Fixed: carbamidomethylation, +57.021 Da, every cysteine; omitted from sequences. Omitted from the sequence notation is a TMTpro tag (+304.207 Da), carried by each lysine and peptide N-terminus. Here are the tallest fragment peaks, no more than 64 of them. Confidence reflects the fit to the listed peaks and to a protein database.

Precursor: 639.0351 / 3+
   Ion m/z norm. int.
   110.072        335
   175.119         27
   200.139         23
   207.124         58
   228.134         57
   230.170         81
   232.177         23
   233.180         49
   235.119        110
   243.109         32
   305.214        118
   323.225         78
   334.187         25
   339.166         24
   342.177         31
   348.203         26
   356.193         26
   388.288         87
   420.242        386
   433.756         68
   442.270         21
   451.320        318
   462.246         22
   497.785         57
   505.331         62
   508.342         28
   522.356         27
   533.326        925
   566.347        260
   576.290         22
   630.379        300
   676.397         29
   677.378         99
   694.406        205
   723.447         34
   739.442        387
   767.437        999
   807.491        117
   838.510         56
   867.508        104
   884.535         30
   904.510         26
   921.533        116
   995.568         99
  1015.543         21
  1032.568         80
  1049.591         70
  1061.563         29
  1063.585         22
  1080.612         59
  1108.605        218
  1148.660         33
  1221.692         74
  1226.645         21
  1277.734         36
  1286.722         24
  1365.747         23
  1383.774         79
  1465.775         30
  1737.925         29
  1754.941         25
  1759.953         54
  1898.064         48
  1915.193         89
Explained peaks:
110.072: immonium H
200.139: int. VQ-CO
207.124: int. PH-CO
228.134: int. VQ
235.119: int. PH
243.109: int. QN
305.214: tag ion
334.187: int. PHV
342.177: int. VQN
348.203: int. IPH
356.193: int. QNL
420.242: b1
433.756: b5(2+)
451.320: y1
462.246: int. PHVQ
497.785: b6(2+)
505.331: a2
533.326: b2
566.347: y2
576.290: int. PHVQN
630.379: b3
676.397: y3-H2O
677.378: y3-NH3
694.406: y3
739.442: a4
767.437: b4
807.491: y4
904.510: y5-NH3
921.533: y5
1032.568: y6-NH3
1049.591: y6
1080.612: a7
1108.605: b7
1148.660: y7
1221.692: b8
1365.747: y9-NH3
Sequence: DIPHVQNLQDK
How sure: very high
PTMs: only the fixed ones | Calculated mass: 1914.0820 Da | Explained intensity: 82% | Cleavages seen: 10 of 10 | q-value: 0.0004 | From protein: Apolipoprotein B-100 (APOB, A0A9F3QUS3) | Taxon: Python bivittatus | Observed mass: 1914.083 Da | Stretches of unproven order: none

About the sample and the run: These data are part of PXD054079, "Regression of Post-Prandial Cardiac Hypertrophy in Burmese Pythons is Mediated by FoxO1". In terms of species, the sample is from Python bivittatus. Protease: trypsin. Instrument = Q Exactive HF-X. Note that fragments of known charge are reported as if singly charged.